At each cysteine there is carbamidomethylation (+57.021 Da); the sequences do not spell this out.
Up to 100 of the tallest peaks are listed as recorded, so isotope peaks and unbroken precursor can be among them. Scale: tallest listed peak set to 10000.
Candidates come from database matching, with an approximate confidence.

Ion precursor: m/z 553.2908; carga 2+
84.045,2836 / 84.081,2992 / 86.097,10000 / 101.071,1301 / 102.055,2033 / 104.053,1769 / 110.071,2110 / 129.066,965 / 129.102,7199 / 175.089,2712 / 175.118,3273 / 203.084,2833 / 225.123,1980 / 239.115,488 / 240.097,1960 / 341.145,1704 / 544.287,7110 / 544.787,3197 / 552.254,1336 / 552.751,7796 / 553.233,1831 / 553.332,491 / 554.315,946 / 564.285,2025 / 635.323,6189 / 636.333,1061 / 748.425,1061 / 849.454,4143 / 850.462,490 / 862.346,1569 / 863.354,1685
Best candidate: QQTLANFQR, probability 0.99
Modifications: none; Chemical formula: C47H76N16O15; Monoisotopic mass: 1104.5676 Da; Explained intensity: 53%; Cleavages seen: 4 of 8; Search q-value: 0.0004; Organism: Pseudomonas putida; Stretches of unproven order: T3-L4, N6-Q8
Peak annotations:
84.045  Imm-Q-17
86.097  Imm-L/I
101.071  a(1)
175.118  y(1)
239.115  b(2)-18
240.097  b(2)-17
341.145  b(3)-17
544.287  parent-18^2
544.787  parent-18^2 iso1
564.285  y(4)
635.323  y(5)
636.333  y(5) iso1
849.454  y(7)
850.462  y(7) iso1

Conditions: The sample analysed here came from Pseudomonas putida KT2440. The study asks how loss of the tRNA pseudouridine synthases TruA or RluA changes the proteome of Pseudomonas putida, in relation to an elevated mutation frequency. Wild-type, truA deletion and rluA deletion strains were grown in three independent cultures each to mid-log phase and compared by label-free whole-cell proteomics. Recorded for this sample: strain: PaW85 (KT2440 isogenic); material: whole cells; genotype: wild type; medium: M9 glucose + casamino acids; time: mid-log phase. enzyme=trypsin. These spectra were measured on LTQ Orbitrap XL.